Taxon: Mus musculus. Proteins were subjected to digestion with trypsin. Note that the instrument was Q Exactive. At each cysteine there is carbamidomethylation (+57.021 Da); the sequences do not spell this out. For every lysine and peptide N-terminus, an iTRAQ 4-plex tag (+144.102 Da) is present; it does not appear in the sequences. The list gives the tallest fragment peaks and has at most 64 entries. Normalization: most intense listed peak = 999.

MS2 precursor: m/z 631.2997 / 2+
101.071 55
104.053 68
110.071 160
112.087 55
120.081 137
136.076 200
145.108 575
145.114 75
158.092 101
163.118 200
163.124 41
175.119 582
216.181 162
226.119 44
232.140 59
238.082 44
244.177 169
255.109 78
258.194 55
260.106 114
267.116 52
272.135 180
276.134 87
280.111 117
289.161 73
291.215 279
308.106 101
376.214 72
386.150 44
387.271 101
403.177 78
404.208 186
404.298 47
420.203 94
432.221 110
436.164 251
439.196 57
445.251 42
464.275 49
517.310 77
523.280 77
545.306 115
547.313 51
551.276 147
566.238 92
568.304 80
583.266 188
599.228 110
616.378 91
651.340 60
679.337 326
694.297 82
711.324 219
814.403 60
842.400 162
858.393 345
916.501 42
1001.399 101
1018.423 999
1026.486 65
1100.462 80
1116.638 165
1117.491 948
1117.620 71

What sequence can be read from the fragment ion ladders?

A neutral mass of 1260.585 Da follows from the precursor at m/z 631.2997 with charge 2+.

Beginning at water plus a proton (19.018), read the y ions from the C-terminus:
y1 175.119: +156.101 = R
y2 289.161: +114.042 = N
y3 420.203: +131.042 = M
y4 583.266: +163.063 = Y
y5 711.324: +128.058 = Q
y6 858.393: +147.069 = F
y7 1018.423: +160.030 = C(+57.02)
Step from the last y ion to MH+: 243.17 = V with the terminal +144.10

b ladder, starting at 1.007 for a proton, read from the N-terminus:
b1 244.177: +243.170 = V with the terminal +144.10
b2 404.208: +160.031 = C(+57.02)
b3 551.276: +147.068 = F
b4 679.337: +128.061 = Q
b5 842.400: +163.063 = Y
(MH+ - H2O) less the final b ion: 401.18 = a gap, left open

The match is VCFQYMNR (calculated mass 1260.587 Da).

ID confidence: 99%
Peak annotations:
m/z 101.071: Q immonium
m/z 104.053: M immonium
m/z 112.087: R-NH3 immonium
m/z 120.081: F immonium
m/z 136.076: Y immonium
m/z 145.108: cleaved tag
m/z 158.092: y(1)-NH3
m/z 175.119: y(1)
m/z 216.181: a(1)
m/z 244.177: b(1)
m/z 272.135: y(2)-NH3
m/z 276.134: int FQ
m/z 280.111: int CF-CO
m/z 289.161: y(2)
m/z 308.106: int CF
m/z 376.214: a(2)
m/z 403.177: y(3)-NH3
m/z 404.208: b(2)
m/z 420.203: y(3)
m/z 436.164: int CFQ
m/z 439.196: int FQY
m/z 523.280: a(3)
m/z 551.276: b(3)
m/z 566.238: y(4)-NH3
m/z 583.266: y(4)
m/z 599.228: int CFQY
m/z 651.340: a(4)
m/z 679.337: b(4)
m/z 694.297: y(5)-NH3
m/z 711.324: y(5)
m/z 814.403: a(5)
m/z 842.400: b(5)
m/z 858.393: y(6)
m/z 1001.399: y(7)-NH3
m/z 1018.423: y(7)